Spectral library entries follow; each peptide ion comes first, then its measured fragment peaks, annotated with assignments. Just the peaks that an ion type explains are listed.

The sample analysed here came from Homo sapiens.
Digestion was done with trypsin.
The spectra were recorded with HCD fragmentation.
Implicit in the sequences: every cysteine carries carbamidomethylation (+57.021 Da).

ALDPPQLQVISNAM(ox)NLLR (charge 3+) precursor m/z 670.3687
101.071 14 imm(Q)
157.133 100 a2
173.129 15 int(IS-CO)
175.119 46 y1
185.128 56 b2
185.165 12 int(VI-CO)
199.180 12 int(LL-CO)
201.123 23 int(IS)
213.158 8 int(VI)
227.175 13 int(LL)
229.118 7 int(LD)
242.150 6 int(QL)
288.203 15 y2
300.154 30 b3
436.251 10 int(PPQL)
438.195 9 int(DPPQ)
515.331 8 y4
564.314 26 int(PPQLQ)
622.315 9 b6
663.376 26 int(PPQLQV)
733.391 25 y6
847.443 12 y7
855.468 27 y15++
863.452 28 b8
934.468 46 y8
962.515 12 b9
1047.551 13 y9
Match confidence: near certain, 99%

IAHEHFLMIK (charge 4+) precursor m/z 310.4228
110.071 19 imm(H)
120.081 100 imm(F)
129.102 34 y1-H2O
130.086 40 y1-NH3
147.113 46 y1
181.108 4 int(AH-CO)
209.103 15 int(AH)
217.136 22 int(LM-CO)
233.165 9 int(FL-CO)
239.113 3 int(HE-CO)
242.186 4 y2-H2O
245.132 9 int(LM)
249.098 11 int(HE-H2O)
260.196 28 y2
261.160 5 int(FL)
267.108 16 int(HE)
294.648 9 b5++
322.188 4 b3
338.145 13 int(AHE)
352.188 12 y8+++
368.182 30 b6++
375.867 11 y9+++
386.156 15 int(HEH-H2O)
391.237 20 y3
396.167 3 int(EHF-H2O)
404.164 6 int(HEH)
414.175 4 int(EHF)
424.723 6 b7++
450.243 3 y7-H2O++
451.229 6 b4
475.204 26 int(AHEH)
504.322 14 y4
527.777 3 y8++
551.237 6 int(HEHF)
560.294 12 a5
588.288 29 b5
651.388 5 y5
707.358 5 a6
735.356 24 b6
Match confidence: near certain, 99%

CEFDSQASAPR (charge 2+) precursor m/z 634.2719
120.081 12 imm(F)
133.043 16 a1
255.148 18 y2-NH3
262.087 82 a2
272.172 35 y2
290.081 73 b2
343.211 14 y3
430.243 19 y4
501.280 21 y5
629.334 42 y6
716.375 64 y7
831.393 73 y8
978.465 100 y9
Match confidence: near certain, 99%

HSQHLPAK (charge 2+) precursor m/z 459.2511
110.072 100 imm(H)
129.103 48 y1-H2O
130.086 26 y1-NH3
141.102 15 int(PA-CO)
147.113 42 y1
169.097 17 int(PA)
200.140 8 y2-H2O
218.150 29 y2
225.099 19 b2
245.611 9 b4++
251.151 8 int(HL)
266.123 6 int(QH)
297.191 8 y3-H2O
302.154 13 b5++
315.203 69 y3
335.146 10 b3-H2O
350.677 7 b6++
353.156 25 b3
379.207 7 int(QHL)
386.198 3 b7++
428.288 9 y4
450.249 10 prec-H2O++
450.742 6 prec-NH3++
462.222 14 a4
466.241 17 int(SQHL)
472.201 7 b4-H2O
490.216 34 b4
575.306 25 a5
585.287 12 b5-H2O
603.299 31 b5
771.386 2 b7
780.438 11 y7
Match confidence: near certain, 99%